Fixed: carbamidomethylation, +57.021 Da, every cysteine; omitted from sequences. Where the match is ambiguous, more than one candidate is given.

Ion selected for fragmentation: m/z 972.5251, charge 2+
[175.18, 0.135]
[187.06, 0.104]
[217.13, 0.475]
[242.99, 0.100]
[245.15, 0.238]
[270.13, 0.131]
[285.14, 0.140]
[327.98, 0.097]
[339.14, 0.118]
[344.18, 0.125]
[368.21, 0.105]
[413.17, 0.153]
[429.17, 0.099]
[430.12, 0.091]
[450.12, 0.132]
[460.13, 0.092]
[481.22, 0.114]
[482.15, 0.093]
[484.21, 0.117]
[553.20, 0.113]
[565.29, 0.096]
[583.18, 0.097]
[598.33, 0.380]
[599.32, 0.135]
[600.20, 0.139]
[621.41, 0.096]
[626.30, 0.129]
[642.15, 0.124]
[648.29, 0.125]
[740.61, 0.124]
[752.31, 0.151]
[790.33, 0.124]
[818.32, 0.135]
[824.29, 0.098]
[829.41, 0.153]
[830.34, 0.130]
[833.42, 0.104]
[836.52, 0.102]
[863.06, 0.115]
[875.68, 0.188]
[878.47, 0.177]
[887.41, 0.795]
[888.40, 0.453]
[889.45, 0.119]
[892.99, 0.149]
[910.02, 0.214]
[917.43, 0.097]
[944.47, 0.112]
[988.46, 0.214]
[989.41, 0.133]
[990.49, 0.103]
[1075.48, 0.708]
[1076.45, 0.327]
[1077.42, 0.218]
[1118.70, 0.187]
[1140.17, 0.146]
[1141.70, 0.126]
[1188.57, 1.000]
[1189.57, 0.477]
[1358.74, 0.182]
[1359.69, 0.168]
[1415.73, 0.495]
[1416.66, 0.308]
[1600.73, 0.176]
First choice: MLVGQGGILSTPAASCIIR
Match confidence: confident
Monoisotopic mass: 1943.0332 Da | Explained intensity: 55% | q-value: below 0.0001 | Source protein: phosphoglucomutase (alpha-D-glucose-1,6-bisphosphate-dependent) (Tery_1084, Q116X2) | Taxon: Trichodesmium erythraeum | Residues whose order the peaks leave open: M1-L2, G4-Q5, G7-I8, S15-I18
Identified fragments: 175.18 (y1); 217.13 (a2); 245.15 (b2); 270.13 (y2-H2O); 344.18 (b3); 626.30 (b7-NH3); 648.29 (y5); 790.33 (y7); 887.41 (y8); 888.40 (y8 13C); 988.46 (y9); 989.41 (y9 13C); 1075.48 (y10); 1076.45 (y10 13C); 1188.57 (y11); 1189.57 (y11 13C); 1358.74 (y13); 1359.69 (y13 13C); 1415.73 (y14); 1416.66 (y14 13C); 1600.73 (y16)

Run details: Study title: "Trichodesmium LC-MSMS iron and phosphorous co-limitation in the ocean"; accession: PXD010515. The sample was taken from Trichodesmium erythraeum IMS101. Trichodesmium erythraeum IMS101 was grown under replete, iron-limited, phosphorus-limited and Fe/P co-limited conditions. Cell lines had been selected under 380 or 750 ppm CO2 for about 7 years. The study compares label-free proteomes across nutrient and CO2 treatments with three biological replicates each. Sample details: strain: IMS101. Protein digestion was performed with trypsin. The peptides were measured on Orbitrap Fusion. Fragment tolerance: 0.5 m/z.